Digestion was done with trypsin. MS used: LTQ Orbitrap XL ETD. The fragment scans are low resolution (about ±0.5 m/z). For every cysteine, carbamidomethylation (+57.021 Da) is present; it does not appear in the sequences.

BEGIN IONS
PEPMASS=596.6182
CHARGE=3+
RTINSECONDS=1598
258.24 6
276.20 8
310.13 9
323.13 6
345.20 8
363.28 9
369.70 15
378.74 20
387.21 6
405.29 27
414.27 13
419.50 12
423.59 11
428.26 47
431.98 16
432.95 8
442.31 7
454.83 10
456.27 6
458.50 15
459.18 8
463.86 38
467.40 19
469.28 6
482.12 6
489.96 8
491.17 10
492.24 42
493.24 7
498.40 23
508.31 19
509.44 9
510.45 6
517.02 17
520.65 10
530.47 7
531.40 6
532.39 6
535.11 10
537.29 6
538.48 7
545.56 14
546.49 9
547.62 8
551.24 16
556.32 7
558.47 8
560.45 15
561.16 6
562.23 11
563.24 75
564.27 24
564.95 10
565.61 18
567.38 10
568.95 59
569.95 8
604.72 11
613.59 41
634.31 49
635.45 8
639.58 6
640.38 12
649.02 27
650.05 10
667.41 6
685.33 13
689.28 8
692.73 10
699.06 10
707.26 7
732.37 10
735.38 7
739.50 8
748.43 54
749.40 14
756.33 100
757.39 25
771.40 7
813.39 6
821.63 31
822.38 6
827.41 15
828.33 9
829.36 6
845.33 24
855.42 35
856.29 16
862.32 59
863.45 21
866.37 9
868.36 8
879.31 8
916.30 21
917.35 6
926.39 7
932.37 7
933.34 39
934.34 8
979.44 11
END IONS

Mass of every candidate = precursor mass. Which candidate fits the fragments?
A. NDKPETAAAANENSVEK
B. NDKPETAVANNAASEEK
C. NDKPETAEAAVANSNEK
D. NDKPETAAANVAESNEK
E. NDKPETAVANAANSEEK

Answer: B

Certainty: 99%
Peak labels:
* 756.33 = b7
* 563.24 = y5
* 862.32 = y8
* 568.95 = b11-H2O++
* 748.43 = y7
* 634.31 = y6
* 428.26 = b8++
* 492.24 = y4
* 613.59 = b12++
* 933.34 = y9
* 463.86 = b9++
* 855.42 = b8
* 821.63 = b16++
* 649.02 = b13++
* 405.29 = y3
* 757.39 = b7 isotope
* 564.27 = y5 isotope
* 863.45 = y8 isotope
* 378.74 = b7++
* 467.40 = y9++
* 517.02 = y10++
* 431.98 = y8++
* 856.29 = b8 isotope
* 749.40 = y7 isotope
* 685.33 = b6
* 454.83 = b9-H2O++
* 635.45 = y6 isotope
* 276.20 = y2
* 934.34 = y9 isotope
* 556.32 = a5
* 926.39 = b9
* 493.24 = y4 isotope
* 258.24 = y2-H2O
* 387.21 = y3-H2O